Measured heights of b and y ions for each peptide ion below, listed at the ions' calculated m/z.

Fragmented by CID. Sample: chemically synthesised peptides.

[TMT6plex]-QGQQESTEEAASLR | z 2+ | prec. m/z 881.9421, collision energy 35
288.203 30 y2
358.229 509 b1
375.235 90 y3
415.250 190 b2
446.272 100 y4
482.241 30 y9(2+)
517.309 839 y5
543.309 430 b3
610.791 20 y11(2+)
646.352 689 y6
671.367 460 b4
775.394 170 y7
800.410 969 b5
876.442 80 y8
887.442 170 b6
963.474 919 y9
988.490 230 b7
1092.517 390 y10
1117.532 649 b8
1220.575 320 y11
1246.575 809 b9
1317.612 340 b10
1348.634 140 y12
1388.649 410 b11
1405.655 999 y13
1475.681 180 b12
1588.765 210 b13

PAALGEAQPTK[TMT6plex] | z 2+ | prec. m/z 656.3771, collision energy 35
240.134 50 b3
353.218 50 b4
376.276 60 y1
410.240 20 b5
477.323 30 y2
536.814 30 y8(2+)
539.282 130 b6
572.332 40 y9(2+)
574.376 999 y3
607.851 30 y10(2+)
610.320 160 b7
702.435 180 y4
738.378 470 b8
773.472 210 y5
835.431 20 b9
902.514 60 y6
936.479 20 b10
959.536 180 y7
1072.620 30 y8

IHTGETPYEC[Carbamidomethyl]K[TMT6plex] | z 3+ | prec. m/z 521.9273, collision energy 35
251.150 30 b2
268.657 300 y2(2+)
269.635 20 b5(2+)
333.178 190 y3(2+)
368.685 100 b7(2+)
376.276 589 y1
409.219 10 b4
414.710 30 y4(2+)
450.217 300 b8(2+)
463.236 719 y5(2+)
513.760 140 y6(2+)
514.738 200 b9(2+)
536.306 999 y2
538.262 180 b5
594.753 430 b10(2+)
606.792 10 y8(2+)
639.310 430 b6
657.316 70 y9(2+)
665.349 370 y3
736.362 30 b7
828.412 40 y4
899.426 280 b8
1028.468 100 b9